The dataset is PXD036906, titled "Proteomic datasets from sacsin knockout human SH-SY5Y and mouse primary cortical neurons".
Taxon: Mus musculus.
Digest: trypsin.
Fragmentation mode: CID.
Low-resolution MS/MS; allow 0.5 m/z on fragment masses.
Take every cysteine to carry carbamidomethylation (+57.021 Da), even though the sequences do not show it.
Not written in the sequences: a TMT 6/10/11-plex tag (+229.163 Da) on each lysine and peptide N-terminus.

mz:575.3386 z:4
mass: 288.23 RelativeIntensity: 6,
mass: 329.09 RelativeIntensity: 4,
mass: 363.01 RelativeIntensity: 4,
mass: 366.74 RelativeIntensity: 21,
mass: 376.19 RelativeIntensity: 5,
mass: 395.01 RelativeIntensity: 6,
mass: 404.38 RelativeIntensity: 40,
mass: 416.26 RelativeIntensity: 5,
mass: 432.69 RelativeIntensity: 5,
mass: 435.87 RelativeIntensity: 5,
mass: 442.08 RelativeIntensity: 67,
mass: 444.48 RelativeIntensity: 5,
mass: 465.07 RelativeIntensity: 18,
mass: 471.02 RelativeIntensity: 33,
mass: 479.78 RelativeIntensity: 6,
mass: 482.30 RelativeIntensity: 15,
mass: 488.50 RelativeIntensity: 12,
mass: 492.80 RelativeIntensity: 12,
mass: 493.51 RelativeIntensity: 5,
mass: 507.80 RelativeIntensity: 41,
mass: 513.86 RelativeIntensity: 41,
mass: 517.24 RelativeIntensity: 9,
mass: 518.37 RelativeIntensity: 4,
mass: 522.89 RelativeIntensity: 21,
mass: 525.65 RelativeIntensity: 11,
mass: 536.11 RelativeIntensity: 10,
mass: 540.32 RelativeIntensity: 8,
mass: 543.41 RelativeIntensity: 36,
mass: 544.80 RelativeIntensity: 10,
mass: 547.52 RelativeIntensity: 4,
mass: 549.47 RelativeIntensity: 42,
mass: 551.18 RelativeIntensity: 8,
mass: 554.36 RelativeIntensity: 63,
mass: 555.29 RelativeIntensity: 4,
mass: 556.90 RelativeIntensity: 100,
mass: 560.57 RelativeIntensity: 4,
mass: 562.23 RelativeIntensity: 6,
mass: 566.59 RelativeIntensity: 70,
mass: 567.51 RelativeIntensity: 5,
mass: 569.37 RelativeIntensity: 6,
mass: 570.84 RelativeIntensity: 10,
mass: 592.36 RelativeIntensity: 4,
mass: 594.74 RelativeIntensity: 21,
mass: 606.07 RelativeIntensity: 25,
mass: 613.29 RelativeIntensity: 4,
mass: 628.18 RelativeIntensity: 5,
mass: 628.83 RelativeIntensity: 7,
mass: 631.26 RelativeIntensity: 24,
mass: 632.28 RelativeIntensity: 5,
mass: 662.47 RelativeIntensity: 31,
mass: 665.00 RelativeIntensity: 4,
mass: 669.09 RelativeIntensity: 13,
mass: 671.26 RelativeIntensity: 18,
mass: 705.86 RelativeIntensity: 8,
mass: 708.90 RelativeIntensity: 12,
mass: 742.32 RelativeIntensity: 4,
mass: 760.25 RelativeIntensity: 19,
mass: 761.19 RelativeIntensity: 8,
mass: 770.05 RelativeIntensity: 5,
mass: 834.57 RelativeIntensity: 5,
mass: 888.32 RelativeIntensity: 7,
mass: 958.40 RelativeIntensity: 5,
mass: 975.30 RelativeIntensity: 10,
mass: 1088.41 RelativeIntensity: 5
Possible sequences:
1. YKPHILLSQENTQIR (confident)
Mods: only the fixed ones; Calculated mass: 2297.3261 Da; Error: -0.4 ppm; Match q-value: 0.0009; Protein: Suppressor of IKBKE 1 (Sike1, Q9CPR7); Organism: Mus musculus; Order not shown by the fragments: Y1-H4
Peak assignments: 288.23 = y_2; 416.26 = y_3; 442.08 = b_7 3+; 471.02 = b_8 3+; 488.50 = y_8 2+; 492.80 = b_4 2+; 513.86 = b_9 3+; 517.24 = y_4; 544.80 = y_9 2+; 549.47 = b_5 2+; 556.90 = b_10 3+; 570.84 = prec-H2O 4+; 594.74 = b_11 3+; 606.07 = b_6 2+; 613.29 = y_5-H2O; 631.26 = y_5; 632.28 = y_5 isotope; 662.47 = b_7 2+; 671.26 = b_13 3+; 705.86 = b_8 2+; 708.90 = b_14 3+; 742.32 = y_6-H2O; 760.25 = y_6; 761.19 = y_6 isotope; 770.05 = b_9 2+; 834.57 = b_10 2+; 888.32 = y_7; 975.30 = y_8